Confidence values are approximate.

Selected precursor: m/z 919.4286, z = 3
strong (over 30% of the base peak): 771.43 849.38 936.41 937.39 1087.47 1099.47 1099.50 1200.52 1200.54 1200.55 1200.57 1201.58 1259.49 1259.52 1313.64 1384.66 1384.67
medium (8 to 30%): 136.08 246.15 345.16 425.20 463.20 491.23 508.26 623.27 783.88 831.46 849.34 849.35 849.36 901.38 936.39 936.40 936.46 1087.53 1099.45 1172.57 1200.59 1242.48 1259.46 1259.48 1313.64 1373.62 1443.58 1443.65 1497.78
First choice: SELTGHFEDAIIALC[Carbamidomethyl]YSPEDFDAR (90%)
Modified residues: carbamidomethylation on C15
Precursor mass error: +7.4 ppm
Share of listed intensity explained: 43%
Bonds covered: 11 of 23
Protein match: Annexin (D915_003086, A0A4E0S0Z4)
Species: Fasciola hepatica
Order taken from the database: S1-A10, P18-E19, F21-D22, A23-R24
Peak identities: y2 = 246.15, y4 = 508.26, y5 = 623.27, y7 = 849.38, y8 = 936.40, y9 = 1099.47, y10 = 1259.49, y12 = 1443.65, b10 = 1087.47, b11 = 1200.55, b12 = 1313.64, b13 = 1384.67, b14 = 1497.78, y4-NH3 = 491.23, y10-NH3 = 1242.48, int. ALC[Carbamidomethyl] = 345.16, imm Y = 136.08

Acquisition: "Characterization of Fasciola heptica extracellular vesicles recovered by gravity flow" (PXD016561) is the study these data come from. Organism of origin: Fasciola hepatica. Experimental condition: material: extracellular vesicles from excretory-secretory products; time: adult stage, 5 h culture; extract: gravity flow dialysis isolation. The proteins underwent trypsin digestion.